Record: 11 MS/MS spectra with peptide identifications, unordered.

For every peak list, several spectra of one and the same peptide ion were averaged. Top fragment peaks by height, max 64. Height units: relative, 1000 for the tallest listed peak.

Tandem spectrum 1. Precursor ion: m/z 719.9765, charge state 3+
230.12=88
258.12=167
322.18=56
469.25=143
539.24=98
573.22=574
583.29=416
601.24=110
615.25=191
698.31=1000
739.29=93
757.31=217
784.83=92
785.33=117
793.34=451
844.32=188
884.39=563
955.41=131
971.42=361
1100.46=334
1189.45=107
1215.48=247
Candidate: AWEADPSSVDESWDNFFR
Reliability: 99%
Mods: none; Chemical formula: C97H128N24O33; Calculated monoisotopic mass: 2156.9076 Da; Share of listed intensity explained: 92%
Fragment annotation: 230.12 (a2+), 258.12 (b2+), 322.18 (y2+), 469.25 (y3+), 573.22 (b5+), 583.29 (y4+), 615.25 (int(PSSVDE)), 698.31 (y5+), 739.29 (b7-H2O+), 757.31 (b7+), 784.83 (y13-NH3++), 785.33 (y13-NH3++ isotope), 793.34 (y13++), 844.32 (b8+), 884.39 (y6+), 971.42 (y7+), 1100.46 (y8+), 1215.48 (y9+)

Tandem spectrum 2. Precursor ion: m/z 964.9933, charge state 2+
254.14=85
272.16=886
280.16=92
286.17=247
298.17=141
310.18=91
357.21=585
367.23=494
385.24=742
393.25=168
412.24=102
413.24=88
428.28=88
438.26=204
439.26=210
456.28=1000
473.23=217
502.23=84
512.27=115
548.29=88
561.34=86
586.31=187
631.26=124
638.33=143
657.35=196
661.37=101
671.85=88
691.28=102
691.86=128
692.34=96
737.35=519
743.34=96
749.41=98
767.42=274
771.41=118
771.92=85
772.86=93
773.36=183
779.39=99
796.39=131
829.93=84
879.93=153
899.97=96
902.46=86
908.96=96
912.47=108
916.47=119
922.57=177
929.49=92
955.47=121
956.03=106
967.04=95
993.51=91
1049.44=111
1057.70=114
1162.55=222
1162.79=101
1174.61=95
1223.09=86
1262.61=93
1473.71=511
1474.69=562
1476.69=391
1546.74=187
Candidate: AVTLAPDVGDFWALYYK
Reliability: 99%
Mods: none; Chemical formula: C94H133N19O25; Calculated monoisotopic mass: 1927.9720 Da; Share of listed intensity explained: 56%
Fragment annotation: 254.14 (b3-H2O+), 272.16 (b3+), 286.17 (int(TLA)), 310.18 (y2+), 367.23 (b4-H2O+), 385.24 (b4+), 428.28 (a5+), 438.26 (b5-H2O+), 456.28 (b5+), 473.23 (y3+), 586.31 (y4+), 631.26 (int(PDVGDF)), 657.35 (y5+), 737.35 (y12++), 749.41 (b8-H2O+), 767.42 (b8+), 772.86 (y13++), 879.93 (y15++), 929.49 (y16++), 1162.55 (y9+), 1473.71 (y12+), 1474.69 (y12+ isotope)

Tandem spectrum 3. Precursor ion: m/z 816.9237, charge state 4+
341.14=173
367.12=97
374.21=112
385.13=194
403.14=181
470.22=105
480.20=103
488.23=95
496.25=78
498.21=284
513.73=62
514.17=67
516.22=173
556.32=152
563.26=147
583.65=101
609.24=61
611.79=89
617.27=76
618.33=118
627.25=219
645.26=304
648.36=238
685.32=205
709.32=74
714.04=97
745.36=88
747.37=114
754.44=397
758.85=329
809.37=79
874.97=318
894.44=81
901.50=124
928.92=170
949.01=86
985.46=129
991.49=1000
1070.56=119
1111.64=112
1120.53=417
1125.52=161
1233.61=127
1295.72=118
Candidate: AGHYQKPEDVPFFPQDLPSPLFPTKPSPK
Reliability: 90%
Mods: none; Chemical formula: C155H226N36O42; Calculated monoisotopic mass: 3263.6655 Da; Share of listed intensity explained: 43%; Source protein: Chorismate mutase 2, cytosolic (CM2, B4FUP5); Residues: 68-96
Fragment annotation: 341.14 (int(PQD)), 470.22 (int(KPED)), 513.73 (b9++), 556.32 (y10++), 563.26 (b10++), 583.65 (y16+++), 611.79 (b11++), 648.36 (y12++), 714.04 (y19+++), 754.44 (y7+), 758.85 (b13++), 874.97 (y16++), 901.50 (y8+), 928.92 (b16++), 985.46 (b17++), 1070.56 (y19++), 1111.64 (y10+), 1125.52 (b10+), 1233.61 (y22-NH3++), 1295.72 (y12+)

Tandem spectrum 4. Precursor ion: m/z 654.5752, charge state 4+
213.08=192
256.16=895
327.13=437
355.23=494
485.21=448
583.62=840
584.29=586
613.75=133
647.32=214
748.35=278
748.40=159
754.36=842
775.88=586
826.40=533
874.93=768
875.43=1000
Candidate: ALAVPDGGWPTWADDTTVFFHRR
Reliability: 90%
Mods: none; Chemical formula: C121H171N33O33; Calculated monoisotopic mass: 2614.2717 Da; Share of listed intensity explained: 81%
Fragment annotation: 213.08 (int(PD)), 256.16 (b3+), 327.13 (int(PDGG)), 355.23 (b4+), 583.62 (y14+++), 647.32 (y10++), 754.36 (y19+++), 775.88 (y12++), 826.40 (y13++), 874.93 (y14++), 875.43 (y14++ isotope)

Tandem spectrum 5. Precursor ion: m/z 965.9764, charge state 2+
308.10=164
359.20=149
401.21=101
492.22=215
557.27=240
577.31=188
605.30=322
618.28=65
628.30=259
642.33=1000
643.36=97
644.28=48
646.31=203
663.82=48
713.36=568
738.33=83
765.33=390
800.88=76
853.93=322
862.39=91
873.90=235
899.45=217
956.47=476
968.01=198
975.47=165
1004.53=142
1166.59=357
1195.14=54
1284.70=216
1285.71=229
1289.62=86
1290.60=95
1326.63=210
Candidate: AIFC(+57.02)LC(+57.02)PLGWAPWSPR
Reliability: 99%
Mods: carbamidomethylation on C4 and carbamidomethylation on C6; Chemical formula: C91H131N23O20S2; Calculated monoisotopic mass: 1929.9382 Da; Share of listed intensity explained: 68%
Fragment annotation: 308.10 (int(FC(+57.02))), 359.20 (y3+), 492.22 (b4+), 577.31 (a5+), 605.30 (b5+), 642.33 (y5+), 663.82 (y11++), 713.36 (y6+), 765.33 (b6+), 862.39 (b7+), 873.90 (y14++), 899.45 (y7+), 956.47 (y8+), 975.47 (b8+), 1166.59 (y10+), 1289.62 (b11+), 1290.60 (b11+ isotope), 1326.63 (y11+)

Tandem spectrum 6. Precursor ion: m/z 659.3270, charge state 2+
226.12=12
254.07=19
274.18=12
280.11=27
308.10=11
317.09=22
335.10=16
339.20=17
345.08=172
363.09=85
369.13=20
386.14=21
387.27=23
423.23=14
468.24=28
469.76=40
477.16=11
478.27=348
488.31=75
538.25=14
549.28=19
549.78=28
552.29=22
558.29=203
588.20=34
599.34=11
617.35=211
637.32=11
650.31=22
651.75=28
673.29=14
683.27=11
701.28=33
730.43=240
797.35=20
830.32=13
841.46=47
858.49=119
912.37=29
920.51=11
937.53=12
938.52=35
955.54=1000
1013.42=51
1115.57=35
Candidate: DSC(+57.02)PQLETIVR
Reliability: 99%
Mods: carbamidomethylation on C3; Chemical formula: C54H92N16O20S; Calculated monoisotopic mass: 1316.6395 Da; Share of listed intensity explained: 91%
Fragment annotation: 226.12 (int(PQ)), 274.18 (y2+), 335.10 (a3+), 339.20 (int(PQL)), 345.08 (b3-H2O+), 363.09 (b3+), 386.14 (int(C(+57.02)PQ)), 387.27 (y3+), 468.24 (int(PQLE)), 469.76 (y8-NH3++), 478.27 (y8++), 488.31 (y4+), 549.28 (y9-H2O++), 549.78 (y9-NH3++), 558.29 (y9++), 588.20 (b5+), 599.34 (y5-H2O+), 617.35 (y5+), 650.31 (parent-H2O++), 673.29 (a6+), 683.27 (b6-H2O+), 701.28 (b6+), 730.43 (y6+), 830.32 (b7+), 841.46 (y7-NH3+), 858.49 (y7+), 937.53 (y8-H2O+), 938.52 (y8-NH3+), 955.54 (y8+), 1115.57 (y9+)

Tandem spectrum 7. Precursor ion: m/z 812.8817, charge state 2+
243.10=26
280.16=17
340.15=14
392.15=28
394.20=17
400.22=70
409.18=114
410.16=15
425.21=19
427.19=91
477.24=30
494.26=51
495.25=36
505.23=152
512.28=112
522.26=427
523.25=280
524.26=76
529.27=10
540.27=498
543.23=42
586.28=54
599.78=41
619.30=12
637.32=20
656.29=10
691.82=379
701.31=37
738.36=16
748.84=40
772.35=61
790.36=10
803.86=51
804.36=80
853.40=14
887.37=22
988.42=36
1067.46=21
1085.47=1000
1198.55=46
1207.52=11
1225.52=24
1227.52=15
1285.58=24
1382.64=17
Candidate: AGNPSIPTDADGEPAGR
Reliability: 99%
Mods: none; Chemical formula: C66H105N21O27; Calculated monoisotopic mass: 1623.7489 Da; Share of listed intensity explained: 91%
Fragment annotation: 243.10 (b3+), 340.15 (b4+), 400.22 (y4+), 409.18 (b5-H2O+), 410.16 (b5-NH3+), 427.19 (b5+), 512.28 (a6+), 522.26 (b6-H2O+), 523.25 (b6-NH3+), 524.26 (b6-NH3+ isotope), 529.27 (y5+), 540.27 (b6+), 543.23 (y11++), 586.28 (y6+), 599.78 (y12++), 619.30 (b7-H2O+), 637.32 (b7+), 691.82 (y14++), 701.31 (y7+), 738.36 (b8+), 748.84 (y15++), 772.35 (y8+), 803.86 (parent-H2O++), 804.36 (parent-NH3++), 853.40 (b9+), 887.37 (y9+), 988.42 (y10+), 1067.46 (y11-H2O+), 1085.47 (y11+), 1198.55 (y12+), 1207.52 (b13-H2O+), 1225.52 (b13+), 1285.58 (y13+), 1382.64 (y14+)

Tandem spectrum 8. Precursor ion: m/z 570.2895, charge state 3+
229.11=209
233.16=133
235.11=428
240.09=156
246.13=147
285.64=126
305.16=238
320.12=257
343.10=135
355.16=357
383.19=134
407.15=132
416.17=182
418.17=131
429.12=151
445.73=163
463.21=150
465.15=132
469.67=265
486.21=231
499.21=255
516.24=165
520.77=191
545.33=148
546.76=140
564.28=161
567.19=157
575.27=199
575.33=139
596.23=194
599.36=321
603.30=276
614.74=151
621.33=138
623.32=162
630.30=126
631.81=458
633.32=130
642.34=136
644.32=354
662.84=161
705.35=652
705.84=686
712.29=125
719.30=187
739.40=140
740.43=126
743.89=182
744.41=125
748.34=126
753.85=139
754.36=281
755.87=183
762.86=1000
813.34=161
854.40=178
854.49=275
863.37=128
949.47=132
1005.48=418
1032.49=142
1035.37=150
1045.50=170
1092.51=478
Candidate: AIDFGLSDFVKPDER
Reliability: 99%
Mods: none; Chemical formula: C77H117N19O25; Calculated monoisotopic mass: 1707.8468 Da; Share of listed intensity explained: 44%
Fragment annotation: 320.12 (int(DFG)), 445.73 (y7++), 463.21 (int(LSDF)), 499.21 (y4-NH3+), 516.24 (y4+), 546.76 (y9++), 564.28 (parent-H2O+++), 603.30 (y10++), 623.32 (y11-NH3++), 631.81 (y11++), 644.32 (y5+), 705.35 (y12++), 705.84 (y12++ isotope), 753.85 (y13-H2O++), 754.36 (y13-NH3++), 762.86 (y13++), 1005.48 (y8+), 1092.51 (y9+)

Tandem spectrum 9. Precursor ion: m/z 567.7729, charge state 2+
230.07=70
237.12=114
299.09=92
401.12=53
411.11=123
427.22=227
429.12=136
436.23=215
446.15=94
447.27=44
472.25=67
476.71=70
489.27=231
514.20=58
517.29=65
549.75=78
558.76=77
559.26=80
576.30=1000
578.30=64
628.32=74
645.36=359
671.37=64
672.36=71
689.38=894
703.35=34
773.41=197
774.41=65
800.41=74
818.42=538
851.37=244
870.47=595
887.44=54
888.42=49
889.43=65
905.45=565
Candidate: DNSELSNTVR
Reliability: 99%
Mods: none; Chemical formula: C44H75N15O20; Calculated monoisotopic mass: 1133.5313 Da; Share of listed intensity explained: 58%
Fragment annotation: 230.07 (b2+), 429.12 (b4-NH3+), 446.15 (b4+), 472.25 (y4-NH3+), 489.27 (y4+), 558.76 (parent-H2O++), 559.26 (parent-H2O++ isotope), 576.30 (y5+), 671.37 (y6-H2O+), 672.36 (y6-NH3+), 689.38 (y6+), 818.42 (y7+), 887.44 (y8-H2O+), 888.42 (y8-NH3+), 905.45 (y8+)

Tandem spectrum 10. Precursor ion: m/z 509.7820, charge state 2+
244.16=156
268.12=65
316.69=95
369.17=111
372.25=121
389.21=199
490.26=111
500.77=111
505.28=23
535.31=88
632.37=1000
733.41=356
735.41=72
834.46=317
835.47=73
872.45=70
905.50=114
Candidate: (+42.01)-AATTPYKPK
Reliability: 99%
Mods: acetylation on the N-terminus; Chemical formula: C47H75N11O14; Calculated monoisotopic mass: 1017.5495 Da; Share of listed intensity explained: 97%
Fragment annotation: 244.16 (y2+), 268.12 (b3-H2O+), 316.69 (y5++), 369.17 (b4-H2O+), 372.25 (y3+), 389.21 (int(PYK)), 490.26 (int(TPYK)), 500.77 (parent-H2O++), 535.31 (y4+), 632.37 (y5+), 733.41 (y6+), 834.46 (y7+), 835.47 (y7+ isotope), 872.45 (b8+), 905.50 (y8+)

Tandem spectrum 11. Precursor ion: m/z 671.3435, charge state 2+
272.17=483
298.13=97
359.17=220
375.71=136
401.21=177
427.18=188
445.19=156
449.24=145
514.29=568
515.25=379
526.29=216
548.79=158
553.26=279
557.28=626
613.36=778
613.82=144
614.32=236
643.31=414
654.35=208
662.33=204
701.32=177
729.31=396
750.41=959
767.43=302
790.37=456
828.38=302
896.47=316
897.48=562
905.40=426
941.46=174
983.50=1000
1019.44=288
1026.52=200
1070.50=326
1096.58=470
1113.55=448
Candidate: DISEFHVLEPR
Reliability: 99%
Mods: none; Chemical formula: C60H92N16O19; Calculated monoisotopic mass: 1340.6725 Da; Share of listed intensity explained: 57%
Fragment annotation: 272.17 (y2+), 298.13 (b3-H2O+), 375.71 (y6++), 401.21 (y3+), 427.18 (b4-H2O+), 445.19 (b4+), 449.24 (y7++), 514.29 (y4+), 557.28 (y9++), 613.36 (y5+), 613.82 (y10++), 662.33 (parent-H2O++), 701.32 (a6+), 729.31 (b6+), 750.41 (y6+), 828.38 (b7+), 897.48 (y7+), 941.46 (b8+), 1026.52 (y8+), 1070.50 (b9+), 1113.55 (y9+)

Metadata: Material from Zea mays was analysed. Frag. method: CID.